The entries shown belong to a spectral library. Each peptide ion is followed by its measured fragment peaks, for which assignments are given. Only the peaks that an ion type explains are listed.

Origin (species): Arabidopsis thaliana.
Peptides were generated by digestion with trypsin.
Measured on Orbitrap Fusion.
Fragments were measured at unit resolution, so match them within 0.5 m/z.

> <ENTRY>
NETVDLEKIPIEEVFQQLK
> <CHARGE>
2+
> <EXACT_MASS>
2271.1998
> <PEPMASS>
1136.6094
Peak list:
(227.18, 17) b2-NH3
(244.12, 18) b2
(371.31, 18) y3-NH3
(388.30, 15) y3
(516.44, 18) y4
(655.31, 17) b6-NH3
(762.50, 14) y6
(783.48, 15) b7-H2O
(857.68, 24) y14^2
(964.67, 20) y16^2
(1024.75, 30) b9-H2O
(1042.70, 84) b9
(1043.67, 44) b9+i
(1230.72, 100) y10
(1231.72, 74) y10+i
(1343.89, 24) y11
(1344.98, 17) y11+i
(1471.88, 22) y12
Confidence: 99%

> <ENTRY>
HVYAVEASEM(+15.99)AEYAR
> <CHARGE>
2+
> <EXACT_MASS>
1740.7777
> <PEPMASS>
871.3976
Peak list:
(175.18, 12) y1
(209.21, 72) a2
(237.23, 100) b2
(382.26, 17) b3-H2O
(400.26, 25) b3
(409.36, 7) y3
(471.23, 25) b4
(538.43, 7) y4
(542.45, 7) a5
(570.38, 20) b5
(571.33, 9) b5+i
(699.41, 18) b6
(862.17, 33) parent-H2O^2
(972.47, 12) y8
(1043.55, 15) y9
(1044.56, 12) y9+i
(1172.61, 28) y10
(1173.57, 14) y10+i
(1271.69, 13) y11
(1342.72, 17) y12
(1343.75, 14) y12+i
(1505.75, 64) y13
(1506.74, 54) y13+i
Confidence: 99%